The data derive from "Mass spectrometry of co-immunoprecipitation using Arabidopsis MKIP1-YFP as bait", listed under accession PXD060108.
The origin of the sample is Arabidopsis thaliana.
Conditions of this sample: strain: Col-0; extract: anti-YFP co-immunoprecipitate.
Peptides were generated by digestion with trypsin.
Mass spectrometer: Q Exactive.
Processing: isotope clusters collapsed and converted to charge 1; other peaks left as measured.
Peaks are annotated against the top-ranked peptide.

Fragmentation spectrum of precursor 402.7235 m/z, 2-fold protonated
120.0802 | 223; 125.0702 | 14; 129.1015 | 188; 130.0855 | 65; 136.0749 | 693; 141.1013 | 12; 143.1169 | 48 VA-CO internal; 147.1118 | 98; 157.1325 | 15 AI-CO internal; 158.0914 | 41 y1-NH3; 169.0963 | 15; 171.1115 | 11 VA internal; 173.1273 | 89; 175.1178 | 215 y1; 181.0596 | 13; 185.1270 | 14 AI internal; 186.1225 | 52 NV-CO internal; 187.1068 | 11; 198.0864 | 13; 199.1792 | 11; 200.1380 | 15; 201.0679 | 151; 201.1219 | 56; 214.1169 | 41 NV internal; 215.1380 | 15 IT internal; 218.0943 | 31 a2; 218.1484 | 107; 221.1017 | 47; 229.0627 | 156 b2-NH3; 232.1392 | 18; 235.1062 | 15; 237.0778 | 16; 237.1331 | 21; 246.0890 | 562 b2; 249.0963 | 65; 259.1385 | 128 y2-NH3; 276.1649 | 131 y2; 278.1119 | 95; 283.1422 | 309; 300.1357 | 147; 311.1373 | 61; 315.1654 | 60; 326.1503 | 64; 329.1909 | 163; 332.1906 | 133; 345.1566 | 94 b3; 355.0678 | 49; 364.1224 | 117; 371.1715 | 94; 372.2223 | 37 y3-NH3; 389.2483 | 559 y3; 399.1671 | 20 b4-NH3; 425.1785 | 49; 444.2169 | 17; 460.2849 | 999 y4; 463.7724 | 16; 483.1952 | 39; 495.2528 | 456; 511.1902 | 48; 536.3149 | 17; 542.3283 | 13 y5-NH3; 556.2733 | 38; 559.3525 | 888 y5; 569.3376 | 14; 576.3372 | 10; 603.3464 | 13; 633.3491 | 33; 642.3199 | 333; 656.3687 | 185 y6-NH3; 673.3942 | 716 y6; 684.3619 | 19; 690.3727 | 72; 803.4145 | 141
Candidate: MNVAITR
Confidence in the match: near certain, 98%
Could also be: none found
Formula: C33H61N11O10S; Theoretical neutral mass: 803.4324 Da; Bonds covered: 6 of 6; Observed mass: 803.432 Da; Order taken from the database: none